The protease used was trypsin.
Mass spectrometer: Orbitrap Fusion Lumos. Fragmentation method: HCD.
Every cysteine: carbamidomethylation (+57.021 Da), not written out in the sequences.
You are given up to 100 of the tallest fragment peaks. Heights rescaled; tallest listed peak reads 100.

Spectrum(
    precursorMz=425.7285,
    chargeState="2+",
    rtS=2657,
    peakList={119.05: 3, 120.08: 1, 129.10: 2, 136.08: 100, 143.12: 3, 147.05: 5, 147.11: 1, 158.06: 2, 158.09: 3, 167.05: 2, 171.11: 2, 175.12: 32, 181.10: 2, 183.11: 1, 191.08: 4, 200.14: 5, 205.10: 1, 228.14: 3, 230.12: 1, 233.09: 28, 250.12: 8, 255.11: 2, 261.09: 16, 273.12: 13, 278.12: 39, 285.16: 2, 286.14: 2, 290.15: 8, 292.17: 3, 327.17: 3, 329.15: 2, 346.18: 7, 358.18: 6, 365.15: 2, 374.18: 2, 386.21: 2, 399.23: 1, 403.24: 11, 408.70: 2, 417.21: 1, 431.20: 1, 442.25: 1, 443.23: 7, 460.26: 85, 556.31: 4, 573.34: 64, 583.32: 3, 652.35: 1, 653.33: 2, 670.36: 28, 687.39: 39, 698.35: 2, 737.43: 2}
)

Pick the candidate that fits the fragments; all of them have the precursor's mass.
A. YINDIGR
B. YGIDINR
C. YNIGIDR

Pick C, YNIGIDR. The number of matched b and y ions is 3 for A, 2 for B and 7 for C.

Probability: 99%
Assignments: Imm-Y (136.08) | y4 (460.26) | y5 (573.34) | y6 (687.39) | b2 (278.12) | y1 (175.12) | y6-NH3 (670.36) | b2-NH3 (261.09) | y2-NH3 (273.12) | y3 (403.24) | y2 (290.15) | a2 (250.12) | y4-NH3 (443.23) | NI-CO internal (200.14) | y5-NH3 (556.31) | y1-NH3 (158.09) | NI internal (228.14) | IG-CO internal (143.12) | IG internal (171.11) | y3-NH3 (386.21) | NIG internal (285.16) | GID internal (286.14) | b3-NH3 (374.18) | IGID internal (399.23) | p-NH3++ (417.21) | b4-NH3 (431.20) | y4-H2O (442.25)